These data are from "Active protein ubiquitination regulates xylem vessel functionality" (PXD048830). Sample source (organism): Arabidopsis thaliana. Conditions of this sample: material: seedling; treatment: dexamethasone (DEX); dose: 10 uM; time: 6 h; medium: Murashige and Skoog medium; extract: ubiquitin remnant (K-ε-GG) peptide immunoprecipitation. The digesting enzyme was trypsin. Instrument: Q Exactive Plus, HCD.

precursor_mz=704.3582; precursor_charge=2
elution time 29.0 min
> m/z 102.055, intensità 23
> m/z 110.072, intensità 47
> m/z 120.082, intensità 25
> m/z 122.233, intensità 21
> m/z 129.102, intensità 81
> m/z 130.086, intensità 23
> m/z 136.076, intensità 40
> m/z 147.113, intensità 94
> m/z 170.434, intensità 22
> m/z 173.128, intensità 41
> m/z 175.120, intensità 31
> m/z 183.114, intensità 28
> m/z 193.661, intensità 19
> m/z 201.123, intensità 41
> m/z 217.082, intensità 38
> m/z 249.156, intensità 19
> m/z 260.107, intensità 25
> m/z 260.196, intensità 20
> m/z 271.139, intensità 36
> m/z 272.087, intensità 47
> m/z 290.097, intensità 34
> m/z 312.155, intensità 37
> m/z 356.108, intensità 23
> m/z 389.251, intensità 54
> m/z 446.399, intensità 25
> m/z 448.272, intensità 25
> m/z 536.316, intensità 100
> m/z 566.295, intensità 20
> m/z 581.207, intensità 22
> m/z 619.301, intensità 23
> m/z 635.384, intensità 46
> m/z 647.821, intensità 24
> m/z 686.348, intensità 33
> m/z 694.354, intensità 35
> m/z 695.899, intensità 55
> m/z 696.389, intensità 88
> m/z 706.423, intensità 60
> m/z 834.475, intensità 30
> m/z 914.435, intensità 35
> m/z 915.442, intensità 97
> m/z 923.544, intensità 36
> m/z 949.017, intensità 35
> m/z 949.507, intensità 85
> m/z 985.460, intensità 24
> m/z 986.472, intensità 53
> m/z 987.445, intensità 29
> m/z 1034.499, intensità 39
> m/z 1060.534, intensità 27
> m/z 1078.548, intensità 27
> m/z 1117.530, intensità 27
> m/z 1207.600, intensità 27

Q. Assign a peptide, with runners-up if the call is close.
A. LSEEDQAVFK[+114.0429]K (prob. 99%)

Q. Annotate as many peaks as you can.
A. y3 (536.32), y1 (147.11), y7 (949.51), y1-18 (129.10), y5 (706.42), y2 (389.25), y4 (635.38), a2 (173.13), b2 (201.12), b3-18 (312.16), y6 (834.48), b2-18 (183.11), y8 (1078.55), y8-18 (1060.53), y9 (1207.60), imm F (120.08), y10^2+ (647.82), y1-17 (130.09), imm E (102.06)